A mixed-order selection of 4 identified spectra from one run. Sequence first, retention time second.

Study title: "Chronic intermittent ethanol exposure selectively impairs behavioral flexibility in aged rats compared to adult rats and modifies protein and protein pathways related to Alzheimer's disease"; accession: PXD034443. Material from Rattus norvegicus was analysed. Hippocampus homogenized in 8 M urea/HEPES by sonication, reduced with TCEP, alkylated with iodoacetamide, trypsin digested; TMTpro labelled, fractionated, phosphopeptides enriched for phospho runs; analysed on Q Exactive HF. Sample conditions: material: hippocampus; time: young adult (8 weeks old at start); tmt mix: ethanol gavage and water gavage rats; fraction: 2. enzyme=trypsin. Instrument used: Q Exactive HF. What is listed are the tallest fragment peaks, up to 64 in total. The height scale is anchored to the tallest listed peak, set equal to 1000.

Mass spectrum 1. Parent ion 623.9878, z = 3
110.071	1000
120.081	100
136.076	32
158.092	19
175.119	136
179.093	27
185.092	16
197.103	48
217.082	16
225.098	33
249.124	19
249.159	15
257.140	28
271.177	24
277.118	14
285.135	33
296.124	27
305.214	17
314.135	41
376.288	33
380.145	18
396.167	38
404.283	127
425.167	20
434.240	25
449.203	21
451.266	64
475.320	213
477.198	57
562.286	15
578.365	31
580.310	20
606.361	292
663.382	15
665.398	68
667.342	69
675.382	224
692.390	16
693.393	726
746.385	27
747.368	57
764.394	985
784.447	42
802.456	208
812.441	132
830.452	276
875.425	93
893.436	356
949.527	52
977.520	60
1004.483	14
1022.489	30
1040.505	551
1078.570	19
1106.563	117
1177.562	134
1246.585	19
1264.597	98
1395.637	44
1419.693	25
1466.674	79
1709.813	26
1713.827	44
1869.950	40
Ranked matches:
#1 [TMTpro]-VAMSHFEPSEYIR (very strong)
What each peak is: imm(H) = 110.07, imm(F) = 120.08, imm(Y) = 136.08, y1-17 = 158.09, y1 = 175.12, internal PS = 185.09, internal SH-28 = 197.10, internal SE = 217.08, internal SH = 225.10, internal FE-28 = 249.12, internal HF-28 = 257.14, y2-17 = 271.18, internal FE = 277.12, internal HF = 285.14, internal EPS-18 = 296.12, whole tag = 305.21, internal EPS = 314.14, a1 = 376.29, internal SEY = 380.15, b1 = 404.28, y3-17 = 434.24, y3 = 451.27, b2 = 475.32, internal PSEY = 477.20, a3 = 578.37, y4 = 580.31, b3 = 606.36, a4 = 665.40, y5 = 667.34, b4-18 = 675.38, b4 = 693.39, y6-18 = 746.39, y6-17 = 747.37, y6 = 764.39, a5 = 802.46, b5-18 = 812.44, b5 = 830.45, y7-18 = 875.43, y7 = 893.44, a6 = 949.53, b6 = 977.52, y8-18 = 1022.49, y8 = 1040.51, a7 = 1078.57, b7 = 1106.56, y9 = 1177.56, y10-18 = 1246.59, y10 = 1264.60, y11 = 1395.64, b10 = 1419.69, y12 = 1466.67, parent = 1869.95
RT (min): 70.0

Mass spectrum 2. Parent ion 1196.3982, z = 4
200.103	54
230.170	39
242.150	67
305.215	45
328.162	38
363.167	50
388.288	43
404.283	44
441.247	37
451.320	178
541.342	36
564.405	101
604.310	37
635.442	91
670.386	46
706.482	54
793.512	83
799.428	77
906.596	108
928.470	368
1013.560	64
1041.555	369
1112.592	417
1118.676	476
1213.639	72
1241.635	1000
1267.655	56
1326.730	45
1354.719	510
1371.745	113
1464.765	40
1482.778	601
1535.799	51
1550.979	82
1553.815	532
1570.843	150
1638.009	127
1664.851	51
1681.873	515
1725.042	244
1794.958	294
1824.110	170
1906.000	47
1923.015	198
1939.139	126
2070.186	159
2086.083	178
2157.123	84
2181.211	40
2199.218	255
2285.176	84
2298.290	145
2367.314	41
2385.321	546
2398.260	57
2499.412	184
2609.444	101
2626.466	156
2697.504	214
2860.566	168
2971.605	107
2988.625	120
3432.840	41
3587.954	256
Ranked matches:
#1 [TMTpro]-VHEEEIAELQAQIQYAQISVEMDVSSK[TMTpro]PDLSAALK[TMTpro] (very strong)
What each peak is: internal QA = 200.10, internal LQ = 242.15, whole tag = 305.22, internal QAQ = 328.16, internal QYA = 363.17, b1 = 404.28, internal LQAQ = 441.25, y1 = 451.32, b2 = 541.34, y2 = 564.41, y3 = 635.44, b3 = 670.39, y4 = 706.48, y5 = 793.51, b4 = 799.43, y6 = 906.60, b5 = 928.47, a6 = 1013.56, b6 = 1041.56, b7 = 1112.59, y8 = 1118.68, a8 = 1213.64, b8 = 1241.64, a9 = 1326.73, b9 = 1354.72, y32^3 = 1371.75, b10-18 = 1464.77, b10 = 1482.78, b11-18 = 1535.80, y9 = 1550.98, b11 = 1553.82, y10 = 1638.01, b12-17 = 1664.85, b12 = 1681.87, y11 = 1725.04, b13 = 1794.96, y12 = 1824.11, b14-17 = 1906.00, b14 = 1923.02, y13 = 1939.14, y14 = 2070.19, b15 = 2086.08, b16 = 2157.12, y15-18 = 2181.21, y15 = 2199.22, b17 = 2285.18, y16 = 2298.29, y17-18 = 2367.31, y17 = 2385.32, b18 = 2398.26, y19-17 = 2609.44, y19 = 2626.47, y20 = 2697.50, y21 = 2860.57, y22-17 = 2971.61, y22 = 2988.63
RT (min): 104.4

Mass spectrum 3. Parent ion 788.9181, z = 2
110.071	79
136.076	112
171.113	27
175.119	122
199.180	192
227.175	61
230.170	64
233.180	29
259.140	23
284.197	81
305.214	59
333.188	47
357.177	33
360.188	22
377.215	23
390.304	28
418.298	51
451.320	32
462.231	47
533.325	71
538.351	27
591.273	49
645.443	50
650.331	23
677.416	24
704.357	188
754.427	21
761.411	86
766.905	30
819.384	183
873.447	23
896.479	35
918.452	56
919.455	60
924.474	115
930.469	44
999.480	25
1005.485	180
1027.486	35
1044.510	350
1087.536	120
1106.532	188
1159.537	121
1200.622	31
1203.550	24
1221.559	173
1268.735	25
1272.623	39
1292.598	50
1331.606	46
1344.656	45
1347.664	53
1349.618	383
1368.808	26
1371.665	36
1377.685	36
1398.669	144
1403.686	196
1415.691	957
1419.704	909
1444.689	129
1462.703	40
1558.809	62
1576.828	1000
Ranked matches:
#1 [TMTpro]-LDNGGYYITTR (very strong)
What each peak is: imm(Y) = 136.08, y1 = 175.12, y2-17 = 259.14, whole tag = 305.21, y3-17 = 360.19, y3 = 377.22, a1 = 390.30, b1 = 418.30, b2 = 533.33, b5 = 761.41, y7 = 873.45, a6 = 896.48, b6 = 924.47, y8 = 930.47, y9-17 = 1027.49, y9 = 1044.51, b7 = 1087.54, y10 = 1159.54, b8 = 1200.62, parent = 1576.83
RT (min): 65.8

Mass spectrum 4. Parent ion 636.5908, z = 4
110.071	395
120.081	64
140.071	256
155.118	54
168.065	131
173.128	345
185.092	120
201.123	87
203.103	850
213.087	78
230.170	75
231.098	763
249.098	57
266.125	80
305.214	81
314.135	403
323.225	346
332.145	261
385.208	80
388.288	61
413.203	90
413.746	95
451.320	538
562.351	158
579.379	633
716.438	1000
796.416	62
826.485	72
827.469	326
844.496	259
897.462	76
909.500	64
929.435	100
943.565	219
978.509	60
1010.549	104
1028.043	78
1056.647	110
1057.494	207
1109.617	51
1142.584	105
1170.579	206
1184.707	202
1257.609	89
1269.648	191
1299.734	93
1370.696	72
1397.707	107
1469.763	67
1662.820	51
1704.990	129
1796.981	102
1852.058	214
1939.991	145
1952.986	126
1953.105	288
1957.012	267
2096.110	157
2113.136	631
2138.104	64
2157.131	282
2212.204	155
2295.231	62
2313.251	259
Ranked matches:
#1 [TMTpro]-TETVC[Carbamidomethyl]TFTDGALVQHQK[TMTpro] (very strong)
What each peak is: imm(H) = 110.07, imm(F) = 120.08, whole tag = 305.21, y1 = 451.32, y2-17 = 562.35, y2 = 579.38, y3 = 716.44, y4-18 = 826.49, y4-17 = 827.47, y4 = 844.50, y5 = 943.57, y6 = 1056.65, y8 = 1184.71, y9 = 1299.73, y16 = 2138.10
RT (min): 53.7